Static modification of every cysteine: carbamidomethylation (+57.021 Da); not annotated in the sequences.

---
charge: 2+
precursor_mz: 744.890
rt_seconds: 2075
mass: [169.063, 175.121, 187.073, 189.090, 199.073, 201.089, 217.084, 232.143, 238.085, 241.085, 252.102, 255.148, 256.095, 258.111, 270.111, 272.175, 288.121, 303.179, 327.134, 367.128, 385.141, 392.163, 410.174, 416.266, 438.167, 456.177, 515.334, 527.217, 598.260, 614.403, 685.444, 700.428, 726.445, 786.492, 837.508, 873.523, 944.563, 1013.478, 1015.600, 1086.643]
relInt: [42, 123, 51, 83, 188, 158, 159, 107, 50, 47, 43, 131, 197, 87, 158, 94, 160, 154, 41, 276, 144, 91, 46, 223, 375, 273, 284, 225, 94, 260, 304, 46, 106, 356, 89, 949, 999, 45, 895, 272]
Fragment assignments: y_10 944.563, y_9 873.523, y_11 1015.600, y_8 786.492, y_7 685.444, y_5 515.334, b_5-H2O 456.177, y_12 1086.643, y_6 614.403, b_6-H2O 527.217, y_4 416.266, b_3-H2O 256.095, internal SE-H2O 199.073, internal SEA 288.121, internal SE 217.084, internal EA 201.089, internal SEA-H2O 270.111, y_3 303.179, b_4-H2O 385.141, y_1 175.121, y_2 232.143, b_7-H2O 598.260, internal ST 189.090, b_2 187.073, b_2-H2O 169.063
Proposed peptide: EGSEAAASTAVVIAGR (0.99)
Molecular formula: C61H105N19O24 | Calculated monoisotopic mass: 1487.7580 Da | Backbone bonds with an ion: 13 of 15 | Source protein: Antithrombin-III (SERPINC1, P01008) | Protein positions: 410-425 | Organism: Homo sapiens | Precursor neutral mass: 1487.765 Da

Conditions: The sample was prepared from Homo sapiens. The method of fragmentation was HCD.